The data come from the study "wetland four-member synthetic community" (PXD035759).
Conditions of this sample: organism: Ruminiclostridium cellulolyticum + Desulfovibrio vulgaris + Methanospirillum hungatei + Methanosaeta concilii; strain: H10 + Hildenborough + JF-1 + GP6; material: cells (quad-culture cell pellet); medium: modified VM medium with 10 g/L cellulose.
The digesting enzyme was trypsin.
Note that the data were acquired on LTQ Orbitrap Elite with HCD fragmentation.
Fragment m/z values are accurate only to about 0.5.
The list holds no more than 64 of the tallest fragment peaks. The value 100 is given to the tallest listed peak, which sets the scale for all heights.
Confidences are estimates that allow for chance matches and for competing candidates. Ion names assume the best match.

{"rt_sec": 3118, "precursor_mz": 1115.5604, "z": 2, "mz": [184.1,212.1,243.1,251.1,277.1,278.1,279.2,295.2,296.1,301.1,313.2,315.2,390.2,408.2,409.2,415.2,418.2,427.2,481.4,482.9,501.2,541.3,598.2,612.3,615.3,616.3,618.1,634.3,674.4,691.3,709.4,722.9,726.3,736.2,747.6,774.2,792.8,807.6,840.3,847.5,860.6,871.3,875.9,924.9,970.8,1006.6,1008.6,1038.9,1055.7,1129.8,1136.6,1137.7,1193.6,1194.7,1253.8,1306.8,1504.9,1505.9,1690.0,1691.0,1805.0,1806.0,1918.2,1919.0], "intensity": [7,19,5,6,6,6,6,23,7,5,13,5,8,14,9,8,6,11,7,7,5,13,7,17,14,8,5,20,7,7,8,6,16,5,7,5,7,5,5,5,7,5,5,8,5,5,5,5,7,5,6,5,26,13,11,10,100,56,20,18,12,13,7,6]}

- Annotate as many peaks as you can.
  418.2,y_3
634.3,y_5
747.6,y_6
860.6,y_7
1136.6,y_9
1193.6,y_10
1306.8,y_11
1504.9,y_13
1690.0,y_15
1805.0,y_16
212.1,b_2
313.2,b_3
541.3,b_5
598.2,b_6
726.3,b_7
295.2,b_3-H2O
408.2,b_4-H2O
709.4,b_7-NH3
184.1,a_2
1137.7,y_9 13C
1194.7,y_10 13C
1505.9,y_13 13C
1691.0,y_15 13C
1806.0,y_16 13C

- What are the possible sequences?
  NPTIDGQPTIGFEILSEGWR, probability 99%

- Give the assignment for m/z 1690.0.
  The peak at m/z 1690.0 belongs to y_15, i.e. the last 15 residues (GQPTIGFEILSEGWR), charge 1+.

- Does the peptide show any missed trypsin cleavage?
  No site was missed.

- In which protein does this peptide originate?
  Extracellular solute-binding protein family 1 (Ccel_0150, B8I4I4, Ruminiclostridium cellulolyticum), residues 216 to 235.